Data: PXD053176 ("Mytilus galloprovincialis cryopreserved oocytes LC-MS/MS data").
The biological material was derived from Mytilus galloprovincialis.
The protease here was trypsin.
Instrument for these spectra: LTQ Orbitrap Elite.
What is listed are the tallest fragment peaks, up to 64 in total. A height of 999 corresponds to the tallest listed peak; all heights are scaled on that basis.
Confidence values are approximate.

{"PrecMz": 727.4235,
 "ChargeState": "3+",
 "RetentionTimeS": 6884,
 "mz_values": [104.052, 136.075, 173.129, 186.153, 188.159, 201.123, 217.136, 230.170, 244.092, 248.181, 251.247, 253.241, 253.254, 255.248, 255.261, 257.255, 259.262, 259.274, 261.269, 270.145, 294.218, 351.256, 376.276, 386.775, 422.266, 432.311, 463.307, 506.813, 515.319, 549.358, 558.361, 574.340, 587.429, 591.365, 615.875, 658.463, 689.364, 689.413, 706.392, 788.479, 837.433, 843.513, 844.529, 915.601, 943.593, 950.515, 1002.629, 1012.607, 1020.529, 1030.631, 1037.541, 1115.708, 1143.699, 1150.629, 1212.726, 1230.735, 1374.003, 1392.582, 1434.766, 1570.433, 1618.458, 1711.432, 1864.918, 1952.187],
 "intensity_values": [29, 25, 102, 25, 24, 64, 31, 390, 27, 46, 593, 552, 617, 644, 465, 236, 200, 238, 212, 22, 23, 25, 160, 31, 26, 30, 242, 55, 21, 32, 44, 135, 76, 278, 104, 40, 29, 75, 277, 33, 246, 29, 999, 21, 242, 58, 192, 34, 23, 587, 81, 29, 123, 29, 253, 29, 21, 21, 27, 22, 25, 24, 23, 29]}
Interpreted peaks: 104.052 is immonium M; 173.129 is internal-SL-CO; 201.123 is internal-SL; 230.170 is intact tag; 244.092 is internal-DQ; 294.218 is b1^2; 376.276 is y1; 463.307 is y2; 506.813 is b6-H2O^2; 574.340 is y3-NH3; 587.429 is b1; 591.365 is y3; 615.875 is b8^2; 658.463 is b2; 689.364 is y4-NH3; 706.392 is y4; 837.433 is y5; 844.529 is b4; 915.601 is a5; 943.593 is b5; 950.515 is y6; 1002.629 is a6; 1012.607 is b6-H2O; 1020.529 is y7-NH3; 1030.631 is b6; 1037.541 is y7; 1143.699 is b7; 1150.629 is y8; 1212.726 is b8-H2O; 1230.735 is b8
Possible peptides:
1) [+229.1629]-K[+229.1629]AADVSLSLMDQSK[+229.1629]	0.99
PTMs: a TMT 6/10/11-plex tag on the N-terminus, a TMT 6/10/11-plex tag on K1 and a TMT 6/10/11-plex tag on K14; Molecular formula: C86[13C]12H169N20[15N]3O29S; Precursor mass error: -0.2 ppm; Species: Mytilus galloprovincialis; Neutral mass: 2179.249 Da; Residues the ladder does not order: A3-D4